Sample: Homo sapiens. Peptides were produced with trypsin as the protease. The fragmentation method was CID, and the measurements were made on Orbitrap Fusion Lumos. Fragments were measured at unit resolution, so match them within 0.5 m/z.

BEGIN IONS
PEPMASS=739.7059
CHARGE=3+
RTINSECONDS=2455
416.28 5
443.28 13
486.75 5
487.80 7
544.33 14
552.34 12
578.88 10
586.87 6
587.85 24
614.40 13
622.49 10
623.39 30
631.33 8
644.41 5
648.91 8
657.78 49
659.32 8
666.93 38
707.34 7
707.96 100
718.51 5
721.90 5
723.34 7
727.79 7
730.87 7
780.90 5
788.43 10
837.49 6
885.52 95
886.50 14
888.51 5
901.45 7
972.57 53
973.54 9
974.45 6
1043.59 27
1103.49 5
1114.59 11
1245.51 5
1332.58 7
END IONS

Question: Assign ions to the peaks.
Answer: 416.28 (y3), 443.28 (y7++), 486.75 (y8++), 487.80 (b7++), 544.33 (y4 or b3), 552.34 (b8++), 578.88 (b9-H2O++), 587.85 (b9++), 614.40 (b10-H2O++), 622.49 (y11++), 623.39 (b10++), 631.33 (a4), 657.78 (b11-H2O++), 659.32 (b4), 666.93 (b11++), 780.90 (b13++), 788.43 (y6 or b5), 885.52 (y7), 886.50 (y7 13C), 901.45 (b15++), 972.57 (y8), 973.54 (y8 13C), 1043.59 (y9), 1103.49 (b8), 1114.59 (y10), 1245.51 (b10), 1332.58 (b11)

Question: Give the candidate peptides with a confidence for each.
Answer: GK[TMT6plex]EDEGEEAASPMLQIQR
ID confidence: 0.99

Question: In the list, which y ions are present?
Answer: y3, y7, y8, y9, y10 and y11.

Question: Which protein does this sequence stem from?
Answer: Cytoplasmic dynein 1 heavy chain 1 (DYNC1H1, Q14204), residues 2400 to 2417.

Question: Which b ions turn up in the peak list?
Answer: b4, b7, b8, b9, b10, b11, b13 and b15.